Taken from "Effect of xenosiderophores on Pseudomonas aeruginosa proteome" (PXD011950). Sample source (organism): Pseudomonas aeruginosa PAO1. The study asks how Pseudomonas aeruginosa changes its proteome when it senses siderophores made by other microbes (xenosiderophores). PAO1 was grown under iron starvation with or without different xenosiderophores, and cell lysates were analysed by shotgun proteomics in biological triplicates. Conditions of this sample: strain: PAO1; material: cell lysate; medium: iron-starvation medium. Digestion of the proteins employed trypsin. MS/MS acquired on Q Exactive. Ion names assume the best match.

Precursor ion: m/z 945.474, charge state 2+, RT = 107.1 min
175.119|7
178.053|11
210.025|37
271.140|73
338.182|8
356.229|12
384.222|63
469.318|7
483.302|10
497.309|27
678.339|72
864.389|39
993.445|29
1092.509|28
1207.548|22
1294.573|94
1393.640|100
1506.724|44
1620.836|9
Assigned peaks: y1 +R (175.119) | y2 +Y (338.182) | y5 +PGW (678.339) | y8 +EGE (993.445) | y9 +V (1092.509) | y10 +D (1207.548) | y11 +S (1294.573) | y12 +V (1393.640) | y13 +I (1506.724) | b3 +AAQ (271.140) | b4 +I (384.222) | b5 +I (497.309) | a4 (356.229)
Plausible peptides:
* AAQIIVSDVEGEPGWYR	99%
Chemical formula: C85H128N22O27
Theoretical neutral mass: 1888.9319 Da
Share of listed intensity explained: 84%
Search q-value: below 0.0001
Protein match: Type VI secretion system contractile sheath large subunit (PA1658, Q9I367)
Location: 448-464
Protein's organism: Pseudomonas aeruginosa
Neutral mass: 1888.933 Da